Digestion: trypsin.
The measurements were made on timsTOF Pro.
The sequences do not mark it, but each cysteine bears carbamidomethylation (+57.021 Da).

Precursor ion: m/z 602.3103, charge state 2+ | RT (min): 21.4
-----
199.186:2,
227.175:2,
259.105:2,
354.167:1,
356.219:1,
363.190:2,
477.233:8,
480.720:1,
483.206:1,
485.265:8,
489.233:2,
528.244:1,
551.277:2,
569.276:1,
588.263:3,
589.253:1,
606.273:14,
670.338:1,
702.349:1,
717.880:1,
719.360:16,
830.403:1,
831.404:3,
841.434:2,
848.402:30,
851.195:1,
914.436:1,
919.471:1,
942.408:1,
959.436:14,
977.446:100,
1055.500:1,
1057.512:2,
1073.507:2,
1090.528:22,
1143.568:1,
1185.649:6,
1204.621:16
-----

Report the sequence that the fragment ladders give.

Precursor record: m/z 602.3103 | charge 2+ | neutral mass 1202.606 Da.

y ions read from the C-terminal end; the starting point is water plus a proton (19.018):
y? 363.190: +344.172 = an open gap
y? 477.233: +114.043 = N
y? 606.273: +129.040 = E
y? 719.360: +113.087 = L/I
y? 848.402: +129.042 = E
y? 977.446: +129.044 = E
y? 1090.528: +113.082 = L/I
Interval from the last y ion to the full peptide (MH+): 113.09 = L/I

b series (read from the N-terminus; start 1.007, a proton):
b2 227.175: +226.168 = a gap consistent with L/I + L/I
b3 356.219: +129.044 = E
b4 485.265: +129.046 = E
b? 841.434: +356.169 = an open gap
b? 1057.512: +216.078 = a gap that fits D + T, or E + S (order open)
Remainder from the last b ion to MH+ minus water: 128.09 = K

Partial sequence: LLEELEN<216.078>K. Each L may be isoleucine.

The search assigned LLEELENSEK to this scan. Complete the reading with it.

SE weighs 216.075, for the gap of 216.078.
The peptide's calculated mass is 1202.603 Da.

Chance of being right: 99%
Annotation: 227.18 -> b2 | 356.22 -> b3 | 363.19 -> y3 | 477.23 -> y4 | 480.72 -> y8-NH3²⁺ | 485.27 -> b4 | 489.23 -> y8²⁺ | 588.26 -> y5-H2O | 589.25 -> y5-NH3 | 606.27 -> y5 | 719.36 -> y6 | 830.40 -> y7-H2O | 841.43 -> b7 | 848.40 -> y7 | 959.44 -> y8-H2O | 977.45 -> y8 | 1057.51 -> b9 | 1073.51 -> y9-NH3 | 1090.53 -> y9